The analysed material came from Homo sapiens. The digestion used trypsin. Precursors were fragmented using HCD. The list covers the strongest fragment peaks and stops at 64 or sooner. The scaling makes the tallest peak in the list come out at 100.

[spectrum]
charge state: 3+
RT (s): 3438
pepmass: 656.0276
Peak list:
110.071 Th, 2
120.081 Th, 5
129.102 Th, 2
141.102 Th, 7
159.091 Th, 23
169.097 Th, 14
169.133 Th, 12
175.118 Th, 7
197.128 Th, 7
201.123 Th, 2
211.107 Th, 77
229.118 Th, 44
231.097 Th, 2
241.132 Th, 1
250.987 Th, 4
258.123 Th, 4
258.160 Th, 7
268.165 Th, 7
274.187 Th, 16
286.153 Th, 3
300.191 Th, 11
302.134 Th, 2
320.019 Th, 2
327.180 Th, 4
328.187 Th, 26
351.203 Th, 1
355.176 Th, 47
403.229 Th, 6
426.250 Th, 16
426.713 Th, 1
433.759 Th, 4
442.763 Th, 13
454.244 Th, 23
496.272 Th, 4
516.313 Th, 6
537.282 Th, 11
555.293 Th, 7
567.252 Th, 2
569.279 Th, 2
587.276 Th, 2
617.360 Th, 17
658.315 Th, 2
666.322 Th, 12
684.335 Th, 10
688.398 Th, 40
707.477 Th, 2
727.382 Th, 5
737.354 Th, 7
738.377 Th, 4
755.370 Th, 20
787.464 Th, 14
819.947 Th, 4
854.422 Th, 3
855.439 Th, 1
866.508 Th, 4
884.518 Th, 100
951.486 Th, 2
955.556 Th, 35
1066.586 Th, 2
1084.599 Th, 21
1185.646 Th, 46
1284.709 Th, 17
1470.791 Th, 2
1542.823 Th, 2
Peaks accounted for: [(141.10, "int. PA-CO"), (159.09, "imm(W)"), (169.10, "int. PA"), (169.13, "int. VP-CO"), (175.12, "y1"), (197.13, "int. VP"), (201.12, "a2"), (211.11, "b2-H2O"), (229.12, "b2"), (231.10, "int. TE"), (258.12, "int. AW"), (258.16, "int. WV-CO"), (268.17, "int. VPA"), (274.19, "y2"), (286.15, "int. WV"), (300.19, "a3"), (302.13, "int. TEA"), (328.19, "b3"), (355.18, "int. PAW"), (403.23, "y3"), (433.76, "y8-H2O 2+"), (442.76, "y8 2+"), (454.24, "int. VPAW"), (496.27, "b5"), (516.31, "y4"), (555.29, "int. PAWVT"), (617.36, "y5"), (684.34, "int. PAWVTE"), (688.40, "y6"), (727.38, "y13-NH3 2+"), (787.46, "y7"), (819.95, "y15 2+"), (866.51, "y8-H2O"), (884.52, "y8"), (955.56, "y9"), (1066.59, "y10-H2O"), (1084.60, "y10"), (1185.65, "y11"), (1284.71, "y12"), (1470.79, "y13")]
Possible sequences:
* (+42.01)-SVVPAWVTEAPVATLEVR - high
Elemental formula: C90H144N22O27 | Explained intensity: 86%